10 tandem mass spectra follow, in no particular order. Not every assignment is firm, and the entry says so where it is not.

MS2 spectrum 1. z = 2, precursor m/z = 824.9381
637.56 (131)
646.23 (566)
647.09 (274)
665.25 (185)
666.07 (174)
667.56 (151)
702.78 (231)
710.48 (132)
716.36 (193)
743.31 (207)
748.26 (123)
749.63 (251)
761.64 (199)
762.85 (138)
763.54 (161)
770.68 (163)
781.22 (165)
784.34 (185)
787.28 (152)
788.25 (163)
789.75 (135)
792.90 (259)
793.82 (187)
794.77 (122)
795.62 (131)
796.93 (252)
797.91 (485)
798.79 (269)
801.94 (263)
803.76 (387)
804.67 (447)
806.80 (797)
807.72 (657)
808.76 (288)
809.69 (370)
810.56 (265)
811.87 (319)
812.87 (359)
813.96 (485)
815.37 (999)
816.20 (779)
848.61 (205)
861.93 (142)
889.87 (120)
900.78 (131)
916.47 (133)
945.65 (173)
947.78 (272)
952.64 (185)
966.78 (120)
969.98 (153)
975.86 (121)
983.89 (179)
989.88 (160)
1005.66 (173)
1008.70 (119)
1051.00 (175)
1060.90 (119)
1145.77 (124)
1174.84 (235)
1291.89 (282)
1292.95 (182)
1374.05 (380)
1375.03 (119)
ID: KGAAFNLVVTQEDTR - very weak
Observed mass: 1647.862 Da
Fragment annotation: 702.78 -> b7 | 749.63 -> y6 | 848.61 -> y7 | 900.78 -> b9 | 947.78 -> y8 | 983.89 -> b10-H2O | 1060.90 -> y9 | 1174.84 -> y10 | 1374.05 -> b13 | 1375.03 -> b13 iso1

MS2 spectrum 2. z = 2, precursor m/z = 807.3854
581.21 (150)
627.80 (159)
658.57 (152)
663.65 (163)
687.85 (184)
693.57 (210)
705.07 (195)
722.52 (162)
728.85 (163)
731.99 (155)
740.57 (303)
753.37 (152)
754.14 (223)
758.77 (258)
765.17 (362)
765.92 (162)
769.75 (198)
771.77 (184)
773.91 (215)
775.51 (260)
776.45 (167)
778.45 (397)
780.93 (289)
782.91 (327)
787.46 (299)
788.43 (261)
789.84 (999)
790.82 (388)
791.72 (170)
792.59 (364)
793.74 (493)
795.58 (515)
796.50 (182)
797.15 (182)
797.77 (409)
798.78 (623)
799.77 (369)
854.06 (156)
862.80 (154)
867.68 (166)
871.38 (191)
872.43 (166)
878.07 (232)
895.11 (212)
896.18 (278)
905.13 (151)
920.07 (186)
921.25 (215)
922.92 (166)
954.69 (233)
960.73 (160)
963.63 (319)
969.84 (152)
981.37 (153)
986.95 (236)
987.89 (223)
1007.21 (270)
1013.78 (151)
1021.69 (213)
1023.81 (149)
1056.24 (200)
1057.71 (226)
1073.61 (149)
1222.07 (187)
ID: not identified
Observed mass: 1612.756 Da

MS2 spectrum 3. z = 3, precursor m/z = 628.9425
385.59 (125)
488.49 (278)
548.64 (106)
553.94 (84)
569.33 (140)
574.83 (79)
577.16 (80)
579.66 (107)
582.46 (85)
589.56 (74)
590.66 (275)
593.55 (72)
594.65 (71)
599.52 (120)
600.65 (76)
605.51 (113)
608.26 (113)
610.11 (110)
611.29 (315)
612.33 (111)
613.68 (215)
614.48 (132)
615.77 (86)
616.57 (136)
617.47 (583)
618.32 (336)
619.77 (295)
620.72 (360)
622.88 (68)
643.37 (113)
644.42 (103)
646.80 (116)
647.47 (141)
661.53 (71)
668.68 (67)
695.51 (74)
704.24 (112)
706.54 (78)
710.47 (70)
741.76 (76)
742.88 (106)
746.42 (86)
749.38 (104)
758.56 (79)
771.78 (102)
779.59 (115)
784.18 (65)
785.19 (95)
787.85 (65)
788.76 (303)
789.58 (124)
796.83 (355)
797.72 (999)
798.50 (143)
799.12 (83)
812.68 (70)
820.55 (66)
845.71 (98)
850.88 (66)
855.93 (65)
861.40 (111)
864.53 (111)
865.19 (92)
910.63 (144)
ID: unidentified
Observed mass: 1883.806 Da

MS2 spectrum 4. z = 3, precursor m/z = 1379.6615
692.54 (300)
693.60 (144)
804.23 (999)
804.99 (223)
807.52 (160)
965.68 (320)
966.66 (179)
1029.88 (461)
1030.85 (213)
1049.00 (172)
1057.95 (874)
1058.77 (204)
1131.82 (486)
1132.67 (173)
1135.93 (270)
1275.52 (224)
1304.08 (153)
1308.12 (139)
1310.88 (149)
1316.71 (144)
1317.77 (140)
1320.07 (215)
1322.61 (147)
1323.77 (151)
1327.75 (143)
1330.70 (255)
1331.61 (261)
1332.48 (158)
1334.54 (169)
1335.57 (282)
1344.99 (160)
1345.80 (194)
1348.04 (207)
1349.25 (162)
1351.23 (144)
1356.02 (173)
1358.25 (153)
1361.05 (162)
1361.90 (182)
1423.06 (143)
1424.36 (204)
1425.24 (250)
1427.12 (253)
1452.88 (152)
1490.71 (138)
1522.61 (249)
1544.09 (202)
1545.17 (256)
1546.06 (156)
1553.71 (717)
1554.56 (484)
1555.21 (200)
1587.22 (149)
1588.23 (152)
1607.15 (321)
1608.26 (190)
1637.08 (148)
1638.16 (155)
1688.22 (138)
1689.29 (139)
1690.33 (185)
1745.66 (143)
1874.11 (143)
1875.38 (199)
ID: unknown
Observed mass: 4135.963 Da

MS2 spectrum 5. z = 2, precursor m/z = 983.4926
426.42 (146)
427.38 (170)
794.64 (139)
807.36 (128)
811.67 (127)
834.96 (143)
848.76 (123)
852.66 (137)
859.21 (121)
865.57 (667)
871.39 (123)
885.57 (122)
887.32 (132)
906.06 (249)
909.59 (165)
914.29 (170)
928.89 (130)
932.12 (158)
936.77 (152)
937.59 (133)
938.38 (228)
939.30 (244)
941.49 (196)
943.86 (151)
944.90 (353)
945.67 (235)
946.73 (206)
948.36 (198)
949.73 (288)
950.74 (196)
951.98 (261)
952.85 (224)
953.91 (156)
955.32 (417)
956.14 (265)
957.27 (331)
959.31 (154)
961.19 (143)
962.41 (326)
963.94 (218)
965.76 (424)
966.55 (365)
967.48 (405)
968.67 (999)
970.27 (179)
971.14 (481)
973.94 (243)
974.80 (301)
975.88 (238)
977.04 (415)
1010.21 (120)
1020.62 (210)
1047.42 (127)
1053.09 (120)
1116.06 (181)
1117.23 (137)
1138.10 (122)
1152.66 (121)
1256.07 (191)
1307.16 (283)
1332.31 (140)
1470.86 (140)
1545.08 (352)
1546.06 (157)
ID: unidentified
Observed mass: 1964.971 Da

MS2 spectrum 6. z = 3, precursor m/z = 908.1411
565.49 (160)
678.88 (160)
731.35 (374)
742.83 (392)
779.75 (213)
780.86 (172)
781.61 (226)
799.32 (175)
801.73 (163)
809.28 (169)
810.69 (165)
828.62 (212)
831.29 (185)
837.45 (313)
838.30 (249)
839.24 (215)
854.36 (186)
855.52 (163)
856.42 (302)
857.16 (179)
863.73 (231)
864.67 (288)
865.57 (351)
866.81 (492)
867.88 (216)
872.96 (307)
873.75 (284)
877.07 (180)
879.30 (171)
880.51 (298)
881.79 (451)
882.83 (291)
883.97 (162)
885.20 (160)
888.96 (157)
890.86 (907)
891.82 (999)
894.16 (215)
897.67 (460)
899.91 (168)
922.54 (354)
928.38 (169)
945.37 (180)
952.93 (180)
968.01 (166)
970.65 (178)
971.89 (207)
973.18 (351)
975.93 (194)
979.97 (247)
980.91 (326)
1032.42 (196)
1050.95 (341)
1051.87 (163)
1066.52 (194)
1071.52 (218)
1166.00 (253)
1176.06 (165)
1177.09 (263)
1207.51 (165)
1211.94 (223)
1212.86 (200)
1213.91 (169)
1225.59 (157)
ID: NSAVFLM(+15.99)TPPSTGPANAAISTLYAALK - moderate
Observed mass: 2721.401 Da
Fragment annotation: 565.49 -> y5 | 731.35 -> y15^2 | 779.75 -> y7 or b7 | 781.61 -> y16^2 | 801.73 -> b16^2 | 863.73 -> b8-NH3 or b18-H2O^2 | 866.81 -> y8 | 867.88 -> y8 iso1 | 979.97 -> y9 | 1050.95 -> y10 | 1051.87 -> y10 iso1

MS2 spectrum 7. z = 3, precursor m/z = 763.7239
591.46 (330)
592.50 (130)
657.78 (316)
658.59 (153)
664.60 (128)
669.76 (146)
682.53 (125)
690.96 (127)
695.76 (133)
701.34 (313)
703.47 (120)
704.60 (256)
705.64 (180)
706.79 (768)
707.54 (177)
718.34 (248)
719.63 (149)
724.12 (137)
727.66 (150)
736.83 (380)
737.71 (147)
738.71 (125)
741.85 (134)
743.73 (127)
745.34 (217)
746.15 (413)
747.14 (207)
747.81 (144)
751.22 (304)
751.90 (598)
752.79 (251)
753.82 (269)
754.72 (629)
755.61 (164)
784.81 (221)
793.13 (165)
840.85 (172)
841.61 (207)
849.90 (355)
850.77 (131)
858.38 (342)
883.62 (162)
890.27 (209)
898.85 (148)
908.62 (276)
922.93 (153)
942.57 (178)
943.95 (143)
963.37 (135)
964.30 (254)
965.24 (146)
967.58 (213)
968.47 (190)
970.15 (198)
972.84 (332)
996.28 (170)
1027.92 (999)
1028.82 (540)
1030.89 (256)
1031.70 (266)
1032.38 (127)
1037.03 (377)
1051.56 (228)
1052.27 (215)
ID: not identified
Observed mass: 2288.150 Da

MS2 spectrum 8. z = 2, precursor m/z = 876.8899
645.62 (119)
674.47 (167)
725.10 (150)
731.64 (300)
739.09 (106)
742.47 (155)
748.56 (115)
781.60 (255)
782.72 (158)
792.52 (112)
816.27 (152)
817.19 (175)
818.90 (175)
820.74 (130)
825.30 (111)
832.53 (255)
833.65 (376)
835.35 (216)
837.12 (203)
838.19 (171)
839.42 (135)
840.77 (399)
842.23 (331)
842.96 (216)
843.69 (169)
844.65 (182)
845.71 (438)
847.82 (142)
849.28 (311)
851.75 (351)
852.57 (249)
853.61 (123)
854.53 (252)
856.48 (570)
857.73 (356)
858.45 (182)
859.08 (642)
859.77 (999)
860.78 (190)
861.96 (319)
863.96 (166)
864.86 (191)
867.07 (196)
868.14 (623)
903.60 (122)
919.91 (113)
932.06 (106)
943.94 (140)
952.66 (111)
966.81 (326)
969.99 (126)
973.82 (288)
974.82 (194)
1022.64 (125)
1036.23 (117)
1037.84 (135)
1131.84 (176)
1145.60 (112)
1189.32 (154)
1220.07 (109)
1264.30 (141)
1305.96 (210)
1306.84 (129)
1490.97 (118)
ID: unassigned
Observed mass: 1751.765 Da

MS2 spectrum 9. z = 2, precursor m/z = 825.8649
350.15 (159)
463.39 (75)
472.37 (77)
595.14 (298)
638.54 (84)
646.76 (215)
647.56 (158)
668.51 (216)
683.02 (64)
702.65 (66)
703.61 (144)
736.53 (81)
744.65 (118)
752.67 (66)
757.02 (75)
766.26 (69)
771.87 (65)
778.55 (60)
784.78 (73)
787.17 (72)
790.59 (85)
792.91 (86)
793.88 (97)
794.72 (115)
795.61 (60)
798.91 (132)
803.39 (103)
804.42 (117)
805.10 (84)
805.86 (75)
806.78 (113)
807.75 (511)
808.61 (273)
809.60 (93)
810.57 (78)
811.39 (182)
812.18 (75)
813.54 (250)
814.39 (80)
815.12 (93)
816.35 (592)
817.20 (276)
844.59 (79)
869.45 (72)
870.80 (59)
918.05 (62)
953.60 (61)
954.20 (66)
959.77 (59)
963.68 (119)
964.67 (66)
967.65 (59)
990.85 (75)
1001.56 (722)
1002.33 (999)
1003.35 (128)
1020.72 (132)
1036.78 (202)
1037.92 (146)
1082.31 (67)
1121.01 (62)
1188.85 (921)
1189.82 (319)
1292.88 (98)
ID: YADLPAGGVADSDEDR - weak
Observed mass: 1649.715 Da
Fragment annotation: 350.15 -> b3 | 463.39 -> b4 | 595.14 -> y12^2 | 736.53 -> y6 | 744.65 -> y15^2 | 790.59 -> y7-NH3 | 807.75 -> y7 | 808.61 -> y7 iso1 | 844.59 -> b9 | 963.68 -> y9 | 964.67 -> y9 iso1 | 1020.72 -> y10 | 1188.85 -> y12 | 1189.82 -> y12 iso1

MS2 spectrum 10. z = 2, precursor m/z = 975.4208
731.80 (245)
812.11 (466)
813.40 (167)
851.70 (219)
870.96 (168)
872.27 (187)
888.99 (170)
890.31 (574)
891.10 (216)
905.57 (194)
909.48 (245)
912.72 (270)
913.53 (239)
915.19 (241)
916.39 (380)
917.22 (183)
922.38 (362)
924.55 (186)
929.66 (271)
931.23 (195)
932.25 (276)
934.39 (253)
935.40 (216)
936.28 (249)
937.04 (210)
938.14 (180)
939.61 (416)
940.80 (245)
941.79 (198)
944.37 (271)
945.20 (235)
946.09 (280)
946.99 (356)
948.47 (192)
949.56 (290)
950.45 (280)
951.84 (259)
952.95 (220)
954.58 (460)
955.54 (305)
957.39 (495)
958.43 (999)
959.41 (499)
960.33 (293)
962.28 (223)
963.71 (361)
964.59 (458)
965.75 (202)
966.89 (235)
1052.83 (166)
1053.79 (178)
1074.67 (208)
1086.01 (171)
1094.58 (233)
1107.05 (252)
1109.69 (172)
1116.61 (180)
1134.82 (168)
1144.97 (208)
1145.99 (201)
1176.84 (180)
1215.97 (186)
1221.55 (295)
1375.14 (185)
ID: no reliable match
Observed mass: 1948.827 Da

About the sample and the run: Organism of origin: Selaginella moellendorffii. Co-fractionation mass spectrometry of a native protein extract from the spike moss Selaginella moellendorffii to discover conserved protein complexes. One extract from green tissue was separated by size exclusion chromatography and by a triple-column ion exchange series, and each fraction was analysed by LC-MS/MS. Digestion was done with trypsin. Source instrument: Orbitrap Fusion Lumos. MS2 resolution: low (0.5 m/z tolerance).